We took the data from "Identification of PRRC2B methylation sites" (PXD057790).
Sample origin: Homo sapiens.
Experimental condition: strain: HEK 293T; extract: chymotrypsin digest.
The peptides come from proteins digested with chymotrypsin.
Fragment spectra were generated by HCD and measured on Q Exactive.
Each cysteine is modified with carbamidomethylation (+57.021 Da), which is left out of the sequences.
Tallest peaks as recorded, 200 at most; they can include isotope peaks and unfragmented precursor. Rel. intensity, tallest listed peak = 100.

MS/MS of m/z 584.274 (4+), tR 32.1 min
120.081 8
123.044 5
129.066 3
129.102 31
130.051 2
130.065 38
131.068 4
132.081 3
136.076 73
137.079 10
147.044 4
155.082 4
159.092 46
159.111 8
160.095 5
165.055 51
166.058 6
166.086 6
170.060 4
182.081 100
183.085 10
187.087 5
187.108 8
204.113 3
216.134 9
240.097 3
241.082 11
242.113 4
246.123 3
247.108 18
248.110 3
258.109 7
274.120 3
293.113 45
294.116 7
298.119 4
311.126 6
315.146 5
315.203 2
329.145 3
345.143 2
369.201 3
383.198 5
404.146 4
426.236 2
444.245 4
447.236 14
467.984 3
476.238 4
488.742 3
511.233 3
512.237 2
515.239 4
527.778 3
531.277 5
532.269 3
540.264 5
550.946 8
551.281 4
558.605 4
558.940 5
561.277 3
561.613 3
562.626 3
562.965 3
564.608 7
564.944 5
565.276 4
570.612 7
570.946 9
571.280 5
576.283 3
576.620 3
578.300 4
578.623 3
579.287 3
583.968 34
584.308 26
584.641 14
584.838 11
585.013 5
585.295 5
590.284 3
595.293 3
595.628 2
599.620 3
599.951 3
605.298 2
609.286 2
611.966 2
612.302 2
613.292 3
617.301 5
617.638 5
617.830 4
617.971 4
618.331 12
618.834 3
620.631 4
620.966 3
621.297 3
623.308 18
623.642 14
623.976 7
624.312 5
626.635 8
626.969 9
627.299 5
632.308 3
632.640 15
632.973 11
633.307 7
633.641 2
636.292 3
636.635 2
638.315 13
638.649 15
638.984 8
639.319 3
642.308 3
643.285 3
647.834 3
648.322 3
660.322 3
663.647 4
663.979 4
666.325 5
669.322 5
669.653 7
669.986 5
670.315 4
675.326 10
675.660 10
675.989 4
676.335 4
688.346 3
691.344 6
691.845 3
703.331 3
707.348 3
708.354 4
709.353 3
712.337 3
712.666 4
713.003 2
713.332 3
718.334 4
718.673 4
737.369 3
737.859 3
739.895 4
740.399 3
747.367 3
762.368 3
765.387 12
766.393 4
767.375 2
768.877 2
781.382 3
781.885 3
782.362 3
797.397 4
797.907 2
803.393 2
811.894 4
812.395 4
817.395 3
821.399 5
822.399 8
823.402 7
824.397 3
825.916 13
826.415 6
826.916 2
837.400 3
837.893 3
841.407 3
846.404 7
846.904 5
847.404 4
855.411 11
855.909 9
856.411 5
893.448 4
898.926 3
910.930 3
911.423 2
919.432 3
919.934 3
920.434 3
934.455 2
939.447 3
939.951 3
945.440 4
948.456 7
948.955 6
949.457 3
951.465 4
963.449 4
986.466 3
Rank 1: VSKESPHWQSKSPGSSWQEY
Est. probability: 99%
Mods: none | Molecular formula: C104H148N28O34 | Backbone bonds with an ion: 14 of 19 | Source protein: Protein PRRC2B (PRRC2B, Q5JSZ5) | Location: 1220-1239 | Organism: Homo sapiens | Measured neutral mass: 2333.067 Da
Fragment assignments:
| m/z | ion |
|---|---|
| 182.08 | y1 |
| 136.08 | immonium Y |
| 159.09 | immonium W |
| 293.11 | y2-H2O |
| 632.64 | b17+++ |
| 765.39 | b7 |
| 632.97 | b17+++ 13C |
| 855.41 | b16++ |
| 675.33 | b18+++ |
| 675.66 | b18+++ 13C |
| 183.09 | y1 13C |
| 137.08 | immonium Y 13C |
| 855.91 | b16++ 13C |
| 570.95 | b16+++ 13C |
| 216.13 | internal SK |
| 159.11 | a2 |
| 187.11 | b2 |
| 633.31 | b17+++ 13C2 |
| 258.11 | internal QE |
| 846.40 | b16-H2O++ |
| 294.12 | y2-H2O 13C |
| 570.61 | b16+++ |
| 948.46 | b17++ |
| 948.96 | b17++ 13C |
| 311.13 | y2 |
| 691.34 | b12++ |
| 846.90 | b16-H2O++ 13C |
| 540.26 | b9++ |
| 856.41 | b16++ 13C2 |
| 160.10 | immonium W 13C |
| 315.15 | internal WQ |
| 383.20 | b7++ |
| 571.28 | b16+++ 13C2 |
| 531.28 | b5 |
| 242.11 | internal SPG |
| 444.25 | b4 |
| 718.33 | b19+++ |
| 766.39 | b7 13C |
| 675.99 | b18+++ 13C2 |
| 847.40 | b16-H2O++ 13C2 |
| 811.89 | b15++ |
| 812.40 | b15++ 13C |
| 476.24 | b8++ |
| 718.67 | b19+++ 13C |
| 155.08 | internal PG |
| 951.47 | b8 |
| 747.37 | b7-H2O |
| 939.95 | b17-H2O++ 13C |
| 274.12 | internal SW |
| 939.45 | b17-H2O++ |
| 643.29 | internal PGSSWQ |
| 691.85 | b12++ 13C |
| 246.12 | internal SW-CO |
| 647.83 | b11++ |
| 949.46 | b17++ 13C2 |
| 240.10 | internal QE-H2O |
| 636.29 | internal PHWQS |
| 329.15 | internal SPGS |
| 633.64 | b17+++ 13C3 |
| 426.24 | b4-H2O |
| 315.20 | b3 |
| 803.39 | b15-NH3++ |